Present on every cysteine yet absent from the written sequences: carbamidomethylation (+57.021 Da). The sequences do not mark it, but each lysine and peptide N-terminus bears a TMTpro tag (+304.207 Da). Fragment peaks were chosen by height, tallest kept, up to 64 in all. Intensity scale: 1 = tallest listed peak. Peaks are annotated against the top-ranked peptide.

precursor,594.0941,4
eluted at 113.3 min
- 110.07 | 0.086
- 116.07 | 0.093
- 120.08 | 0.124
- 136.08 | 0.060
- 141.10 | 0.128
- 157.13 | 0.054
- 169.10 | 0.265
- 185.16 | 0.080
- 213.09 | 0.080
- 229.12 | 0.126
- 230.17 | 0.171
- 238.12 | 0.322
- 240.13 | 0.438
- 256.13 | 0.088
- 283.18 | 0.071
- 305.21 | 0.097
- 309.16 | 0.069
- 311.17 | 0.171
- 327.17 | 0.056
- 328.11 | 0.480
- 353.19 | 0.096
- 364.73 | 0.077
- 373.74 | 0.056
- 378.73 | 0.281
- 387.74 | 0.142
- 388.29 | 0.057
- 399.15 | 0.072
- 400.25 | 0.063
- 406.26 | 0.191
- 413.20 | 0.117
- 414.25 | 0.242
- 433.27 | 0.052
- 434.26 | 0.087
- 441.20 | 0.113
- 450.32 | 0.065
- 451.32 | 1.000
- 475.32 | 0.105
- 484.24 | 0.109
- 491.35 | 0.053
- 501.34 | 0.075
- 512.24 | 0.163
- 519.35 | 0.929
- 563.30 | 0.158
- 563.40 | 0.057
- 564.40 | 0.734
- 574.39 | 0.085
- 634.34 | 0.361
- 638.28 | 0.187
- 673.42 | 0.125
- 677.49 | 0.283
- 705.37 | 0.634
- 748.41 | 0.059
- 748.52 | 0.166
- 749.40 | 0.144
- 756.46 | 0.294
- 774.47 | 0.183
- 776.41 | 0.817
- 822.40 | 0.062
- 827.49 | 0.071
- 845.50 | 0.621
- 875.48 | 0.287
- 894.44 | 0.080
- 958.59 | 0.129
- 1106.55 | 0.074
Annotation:
ion	m/z
internal-PAA	240.13
tag ion	305.21
internal-PAAA	311.17
internal-PDD	328.11
internal-APDD	399.15
a1	406.26
b1	434.26
internal-PDDL	441.20
y1	451.32
internal-PDDLA	512.24
b2	563.30
y2	564.40
b3	634.34
y3	677.49
b4	705.37
a5	748.41
y4	748.52
b5	776.41
b6	875.48
Assignment: EEAAAVPAAAPDDLALLK 99%
Modified residues: only the fixed ones; Chemical formula: C94[13C]14H179N21[15N]4O33; Matched intensity: 49%; Cleavages seen: 10 of 17; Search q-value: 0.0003; Protein's organism: Homo sapiens; Order not shown by the fragments: P7-L14

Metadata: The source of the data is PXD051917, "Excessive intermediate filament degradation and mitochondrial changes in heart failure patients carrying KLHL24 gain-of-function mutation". The biological source of the sample is Homo sapiens. Peptides were generated by digestion with trypsin. Tandem mass spectra were obtained on Orbitrap Exploris 480 by means of HCD fragmentation.